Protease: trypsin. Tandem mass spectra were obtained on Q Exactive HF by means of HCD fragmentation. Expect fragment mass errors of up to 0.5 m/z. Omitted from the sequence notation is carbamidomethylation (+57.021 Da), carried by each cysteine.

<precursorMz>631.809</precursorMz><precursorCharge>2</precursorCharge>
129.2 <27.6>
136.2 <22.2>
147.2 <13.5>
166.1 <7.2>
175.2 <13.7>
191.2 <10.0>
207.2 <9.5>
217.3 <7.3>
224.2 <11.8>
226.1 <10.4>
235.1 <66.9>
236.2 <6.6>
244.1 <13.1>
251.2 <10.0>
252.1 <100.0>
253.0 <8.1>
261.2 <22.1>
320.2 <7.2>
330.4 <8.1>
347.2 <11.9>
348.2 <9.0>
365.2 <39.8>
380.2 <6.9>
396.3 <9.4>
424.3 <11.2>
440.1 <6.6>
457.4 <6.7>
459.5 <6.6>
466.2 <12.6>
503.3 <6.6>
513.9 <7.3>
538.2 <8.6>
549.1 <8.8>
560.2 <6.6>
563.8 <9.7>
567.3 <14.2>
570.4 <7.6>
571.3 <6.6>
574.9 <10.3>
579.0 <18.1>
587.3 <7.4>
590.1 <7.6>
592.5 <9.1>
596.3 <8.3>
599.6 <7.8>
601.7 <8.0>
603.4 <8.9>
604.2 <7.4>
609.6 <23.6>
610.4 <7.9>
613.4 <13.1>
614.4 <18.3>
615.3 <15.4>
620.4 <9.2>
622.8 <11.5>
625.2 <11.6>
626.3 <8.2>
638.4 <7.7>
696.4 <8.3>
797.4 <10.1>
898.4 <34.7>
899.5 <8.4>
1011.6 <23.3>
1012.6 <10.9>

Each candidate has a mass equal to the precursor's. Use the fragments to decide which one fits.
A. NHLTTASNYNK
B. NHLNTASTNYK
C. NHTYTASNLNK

A - NHLTTASNYNK. Per candidate, the matched b and y ions number 16 for A, 7 for B and 5 for C.

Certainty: 0.99
Labelled peaks:
b2	252.1
b2-NH3	235.1
b3	365.2
y8	898.4
y1-H2O	129.2
y9	1011.6
Y immonium	136.2
y2	261.2
b5	567.3
y1	147.2
y2-NH3	244.1
b4	466.2
b3-H2O	347.2
a2	224.2
y5	625.2
p-H2O^2	622.8
y3	424.3
y9 isotope	1012.6
y10^2	574.9
y7	797.4
b6-H2O	620.4
y4	538.2
y8 isotope	899.5
y6	696.4
b6	638.4